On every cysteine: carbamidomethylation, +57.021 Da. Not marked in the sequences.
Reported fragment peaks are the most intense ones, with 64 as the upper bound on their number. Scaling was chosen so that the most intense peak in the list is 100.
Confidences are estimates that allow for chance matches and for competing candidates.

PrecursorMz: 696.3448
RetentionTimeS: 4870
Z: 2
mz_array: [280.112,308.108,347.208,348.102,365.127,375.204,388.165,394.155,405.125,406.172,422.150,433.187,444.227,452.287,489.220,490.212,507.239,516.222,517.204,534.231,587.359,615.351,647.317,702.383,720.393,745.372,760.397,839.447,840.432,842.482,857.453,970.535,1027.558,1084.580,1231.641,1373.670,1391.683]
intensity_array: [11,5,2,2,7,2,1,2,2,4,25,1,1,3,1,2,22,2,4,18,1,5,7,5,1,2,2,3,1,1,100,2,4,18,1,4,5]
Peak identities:
406.172: y3
534.231: y4
647.317: y5
760.397: y6
857.453: y7
970.535: y8
1027.558: y9
1084.580: y10
1231.641: y11
308.108: b2
365.127: b3
422.150: b4
745.372: b7
388.165: y3-H2O
516.222: y4-H2O
517.204: y4-NH3
839.447: y7-H2O
280.112: a2
394.155: a4
1391.683: p
375.204: int. FGGI
452.287: int. PLLQ
615.351: int. PLLQY
702.383: int. PLLQYS
Best hit: CFGGIPLLQYSH, secure
PTMs: only the fixed ones | Monoisotopic mass: 1390.6704 Da | Precursor mass error: +3.4 ppm | Bonds covered: 9 of 11 | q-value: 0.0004 | Protein match: Cyanophage baseplate Pam3 plug gp18 domain-containing protein (A0A6M4B9Y7) | Measured neutral mass: 1390.675 Da | Order taken from the database: Y10-H12

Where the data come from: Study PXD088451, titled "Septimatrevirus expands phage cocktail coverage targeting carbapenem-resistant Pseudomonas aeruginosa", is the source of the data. Digestion protease: trypsin. Which instrument? timsTOF HT.